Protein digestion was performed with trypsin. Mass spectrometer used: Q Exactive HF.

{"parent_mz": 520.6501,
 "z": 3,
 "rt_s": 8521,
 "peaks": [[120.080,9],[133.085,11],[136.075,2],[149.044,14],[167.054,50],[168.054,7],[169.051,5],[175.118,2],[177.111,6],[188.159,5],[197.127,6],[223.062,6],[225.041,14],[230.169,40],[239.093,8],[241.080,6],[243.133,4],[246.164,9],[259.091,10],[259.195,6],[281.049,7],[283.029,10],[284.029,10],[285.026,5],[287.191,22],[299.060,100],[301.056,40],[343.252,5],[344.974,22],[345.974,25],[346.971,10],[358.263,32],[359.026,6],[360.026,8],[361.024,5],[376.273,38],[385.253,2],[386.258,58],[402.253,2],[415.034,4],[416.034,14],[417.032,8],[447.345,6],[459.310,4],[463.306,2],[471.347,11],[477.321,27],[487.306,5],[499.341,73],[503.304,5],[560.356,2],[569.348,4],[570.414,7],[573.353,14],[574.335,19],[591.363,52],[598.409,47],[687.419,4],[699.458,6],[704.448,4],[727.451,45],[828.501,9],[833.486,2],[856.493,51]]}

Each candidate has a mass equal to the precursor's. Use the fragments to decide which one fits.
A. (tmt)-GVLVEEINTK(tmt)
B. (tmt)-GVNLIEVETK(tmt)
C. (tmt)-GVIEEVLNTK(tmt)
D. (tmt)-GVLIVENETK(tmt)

Answer: A, (tmt)-GVLVEEINTK(tmt). Matched b and y fragment ions: 11 for A, 4 for B, 8 for C and 5 for D.

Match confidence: 99%
Fragment ions:
| m/z | ion |
|---|---|
| 230.169 | tag ion |
| 241.080 | int(EE-H2O) |
| 243.133 | int(EI) |
| 259.091 | int(EE) |
| 259.195 | a1 |
| 287.191 | b1 |
| 358.263 | a2 |
| 376.273 | y1 |
| 386.258 | b2 |
| 459.310 | y2-H2O |
| 471.347 | a3 |
| 477.321 | y2 |
| 499.341 | b3 |
| 570.414 | a4 |
| 573.353 | y3-H2O |
| 574.335 | y3-NH3 |
| 591.363 | y3 |
| 598.409 | b4 |
| 687.419 | y4-NH3 |
| 699.458 | a5 |
| 704.448 | y4 |
| 727.451 | b5 |
| 828.501 | a6 |
| 833.486 | y5 |
| 856.493 | b6 |